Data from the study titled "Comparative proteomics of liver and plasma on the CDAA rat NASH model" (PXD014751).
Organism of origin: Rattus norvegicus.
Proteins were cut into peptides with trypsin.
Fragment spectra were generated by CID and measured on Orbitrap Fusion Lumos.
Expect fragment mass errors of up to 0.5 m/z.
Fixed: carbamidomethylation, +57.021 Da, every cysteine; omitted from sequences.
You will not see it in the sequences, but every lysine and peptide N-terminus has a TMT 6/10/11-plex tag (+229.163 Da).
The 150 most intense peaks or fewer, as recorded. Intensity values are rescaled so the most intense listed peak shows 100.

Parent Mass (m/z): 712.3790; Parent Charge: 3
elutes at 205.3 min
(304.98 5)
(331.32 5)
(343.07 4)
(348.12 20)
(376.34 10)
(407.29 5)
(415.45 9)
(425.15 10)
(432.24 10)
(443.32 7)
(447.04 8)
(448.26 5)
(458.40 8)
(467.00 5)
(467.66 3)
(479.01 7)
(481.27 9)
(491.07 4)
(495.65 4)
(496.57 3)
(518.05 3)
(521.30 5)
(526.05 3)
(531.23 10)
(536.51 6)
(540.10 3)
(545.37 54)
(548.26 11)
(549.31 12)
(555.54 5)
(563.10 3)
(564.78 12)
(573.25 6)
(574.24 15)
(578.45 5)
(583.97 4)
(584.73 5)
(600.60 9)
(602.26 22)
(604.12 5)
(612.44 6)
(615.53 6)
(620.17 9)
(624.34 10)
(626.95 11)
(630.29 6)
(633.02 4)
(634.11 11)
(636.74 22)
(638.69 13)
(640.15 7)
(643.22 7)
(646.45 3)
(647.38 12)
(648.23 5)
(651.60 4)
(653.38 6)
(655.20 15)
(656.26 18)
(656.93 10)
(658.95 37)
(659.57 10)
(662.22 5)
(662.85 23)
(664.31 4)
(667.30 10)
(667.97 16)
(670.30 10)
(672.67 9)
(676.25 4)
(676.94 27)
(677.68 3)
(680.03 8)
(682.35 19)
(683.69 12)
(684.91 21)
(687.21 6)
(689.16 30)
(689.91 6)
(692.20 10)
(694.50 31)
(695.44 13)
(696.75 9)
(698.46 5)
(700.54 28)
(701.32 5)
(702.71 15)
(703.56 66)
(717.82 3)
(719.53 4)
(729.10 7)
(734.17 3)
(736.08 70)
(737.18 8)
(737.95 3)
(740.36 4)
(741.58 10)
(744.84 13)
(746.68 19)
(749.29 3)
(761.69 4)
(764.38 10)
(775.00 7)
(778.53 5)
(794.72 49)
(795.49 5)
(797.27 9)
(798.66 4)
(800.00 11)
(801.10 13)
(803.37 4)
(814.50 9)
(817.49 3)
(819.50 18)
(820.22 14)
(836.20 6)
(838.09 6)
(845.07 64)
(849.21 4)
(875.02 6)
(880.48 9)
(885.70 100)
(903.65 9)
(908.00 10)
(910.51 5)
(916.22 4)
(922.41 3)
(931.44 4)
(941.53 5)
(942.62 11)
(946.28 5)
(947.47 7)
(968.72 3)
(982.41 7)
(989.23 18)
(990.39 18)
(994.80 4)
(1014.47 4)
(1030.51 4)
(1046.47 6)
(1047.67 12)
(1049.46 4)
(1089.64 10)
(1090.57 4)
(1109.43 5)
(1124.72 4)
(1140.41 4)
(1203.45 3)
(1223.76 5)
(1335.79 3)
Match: GSLGGFGGAGVGGITAVTVNQS [90%]
Mods: only the fixed ones | Share of listed intensity explained: 31% | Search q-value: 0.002 | Observed mass: 2134.115 Da
Interpreted peaks: 348.12 y3; 531.23 y5-NH3; 545.37 b11(2+); 548.26 y5; 602.26 b13(2+); 647.38 y6; 648.23 y6+i; 658.95 b14(2+); 736.08 b16-H2O(2+); 744.84 b16(2+); 794.72 b17(2+); 819.50 y8; 845.07 b18(2+); 885.70 b19-H2O(2+); 942.62 b20-H2O(2+); 1046.47 y11; 1089.64 b11; 1090.57 b11+i